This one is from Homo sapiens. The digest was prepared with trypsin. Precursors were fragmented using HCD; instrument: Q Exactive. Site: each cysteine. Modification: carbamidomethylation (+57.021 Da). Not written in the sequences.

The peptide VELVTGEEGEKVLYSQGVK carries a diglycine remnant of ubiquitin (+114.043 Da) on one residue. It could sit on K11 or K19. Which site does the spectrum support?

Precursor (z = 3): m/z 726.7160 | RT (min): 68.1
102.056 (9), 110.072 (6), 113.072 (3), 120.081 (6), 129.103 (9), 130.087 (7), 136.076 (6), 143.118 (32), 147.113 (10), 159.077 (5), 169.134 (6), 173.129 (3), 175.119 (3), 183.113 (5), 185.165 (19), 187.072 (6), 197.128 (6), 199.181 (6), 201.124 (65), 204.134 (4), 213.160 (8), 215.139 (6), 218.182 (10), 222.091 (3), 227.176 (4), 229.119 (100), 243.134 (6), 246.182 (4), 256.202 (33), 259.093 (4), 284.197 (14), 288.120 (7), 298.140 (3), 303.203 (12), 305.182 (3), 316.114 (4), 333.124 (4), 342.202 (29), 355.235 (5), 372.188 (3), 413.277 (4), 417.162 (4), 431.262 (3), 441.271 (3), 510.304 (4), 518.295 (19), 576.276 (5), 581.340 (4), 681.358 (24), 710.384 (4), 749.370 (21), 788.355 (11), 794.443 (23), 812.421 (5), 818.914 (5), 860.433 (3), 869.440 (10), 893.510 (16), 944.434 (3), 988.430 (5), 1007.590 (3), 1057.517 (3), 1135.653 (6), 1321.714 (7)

The modified residue is K11: VELVTGEEGEK(+114.04)VLYSQGVK. Fits K11, not K19: y5 at 518.295, y6 at 681.358 and y7 at 794.443.

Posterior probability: 99%
Fragment annotation: 229.119 [b2], 201.124 [a2], 342.202 [b3], 681.358 [y6], 794.443 [y7], 185.165 [internal-LV-CO], 518.295 [y5], 893.510 [y8], 303.203 [y3], 147.113 [y1], 869.440 [y15++], 129.103 [y1-H2O], 102.056 [E immonium], 213.160 [internal-LV], 288.120 [internal-TGE], 1321.714 [y11], 130.087 [y1-NH3], 1135.653 [y9], 243.134 [internal-EL], 187.072 [internal-GE], 136.076 [Y immonium], 215.139 [internal-EL-CO], 159.077 [internal-TG], 818.914 [y14++], 417.162 [internal-TGEE], 316.114 [internal-GEE], 259.093 [internal-EE], 246.182 [y2], 413.277 [a4], 431.262 [y4], 372.188 [internal-EK(+114.04)], 441.271 [b4], 860.433 [y15-H2O++]